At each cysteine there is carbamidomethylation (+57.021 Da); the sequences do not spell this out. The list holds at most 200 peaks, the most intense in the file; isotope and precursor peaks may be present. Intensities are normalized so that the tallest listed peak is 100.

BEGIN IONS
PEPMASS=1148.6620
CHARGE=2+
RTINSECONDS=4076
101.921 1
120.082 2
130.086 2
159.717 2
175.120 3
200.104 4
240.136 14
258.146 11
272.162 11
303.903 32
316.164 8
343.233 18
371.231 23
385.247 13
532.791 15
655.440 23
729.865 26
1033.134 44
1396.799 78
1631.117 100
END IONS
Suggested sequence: VSAIIPFATPAQIESLIVEAVK (60%)
Measured neutral mass: 2295.309 Da
Ions assigned: imm. F (120.082), y_1-NH3 (130.086), b_3-H2O (240.136), b_3 (258.146), SAI internal (272.162), PFA internal (316.164), a_4 (343.233), b_4 (371.231), SAII internal (385.247), y_13 (1396.799)

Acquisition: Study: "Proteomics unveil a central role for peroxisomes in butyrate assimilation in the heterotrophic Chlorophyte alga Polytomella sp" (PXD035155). Material from Polytomella sp. SAG 198.80 was analysed. Experimental condition: strain: SAG 198.80; material: cells; medium: HAP medium with acetate (1 gC/L); time: exponential growth phase. Protein digestion was performed with trypsin. The spectra were recorded on Q Exactive HF.